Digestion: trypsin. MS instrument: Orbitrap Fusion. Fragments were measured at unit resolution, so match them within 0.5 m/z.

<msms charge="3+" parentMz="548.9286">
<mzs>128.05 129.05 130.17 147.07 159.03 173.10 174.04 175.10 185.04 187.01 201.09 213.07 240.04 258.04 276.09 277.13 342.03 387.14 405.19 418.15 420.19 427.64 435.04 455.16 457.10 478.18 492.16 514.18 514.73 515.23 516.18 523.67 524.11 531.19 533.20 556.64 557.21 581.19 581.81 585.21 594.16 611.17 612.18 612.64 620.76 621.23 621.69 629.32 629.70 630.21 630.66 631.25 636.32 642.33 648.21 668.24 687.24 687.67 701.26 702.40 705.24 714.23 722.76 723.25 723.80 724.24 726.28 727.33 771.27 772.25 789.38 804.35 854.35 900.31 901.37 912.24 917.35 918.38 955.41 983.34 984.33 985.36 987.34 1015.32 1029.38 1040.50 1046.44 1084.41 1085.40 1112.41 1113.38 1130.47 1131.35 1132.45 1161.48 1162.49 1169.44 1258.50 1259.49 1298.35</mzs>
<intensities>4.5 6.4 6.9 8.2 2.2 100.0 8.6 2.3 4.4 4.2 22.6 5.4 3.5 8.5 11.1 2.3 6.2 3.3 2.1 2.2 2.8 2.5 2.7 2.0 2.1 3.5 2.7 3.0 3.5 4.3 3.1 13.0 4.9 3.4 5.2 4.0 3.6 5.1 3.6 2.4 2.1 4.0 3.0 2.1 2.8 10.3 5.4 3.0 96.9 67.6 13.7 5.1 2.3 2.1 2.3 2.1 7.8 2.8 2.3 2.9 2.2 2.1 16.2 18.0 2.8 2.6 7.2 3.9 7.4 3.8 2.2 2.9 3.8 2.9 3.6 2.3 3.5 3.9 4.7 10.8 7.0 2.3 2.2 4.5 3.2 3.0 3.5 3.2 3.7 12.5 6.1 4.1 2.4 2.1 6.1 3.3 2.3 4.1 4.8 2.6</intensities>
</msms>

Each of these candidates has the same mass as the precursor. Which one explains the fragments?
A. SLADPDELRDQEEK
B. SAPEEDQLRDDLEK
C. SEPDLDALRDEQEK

Option: A; peptide: SLADPDELRDQEEK.

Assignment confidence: 99%
Fragment assignments:
y1	147.07
y2	276.09
y3	405.19
y4	533.20
y5	648.21
y6	804.35
y7	917.35
y8	1046.44
y8++	523.67
y9	1161.48
y10	1258.50
y10++	629.70
y11++	687.24
y12++	723.25
b2	201.09
b10	1112.41
y1-H2O	129.05
a2	173.10
y2-H2O or y4-H2O++	258.04
b10 M+1	1113.38
y9 M+1	1162.49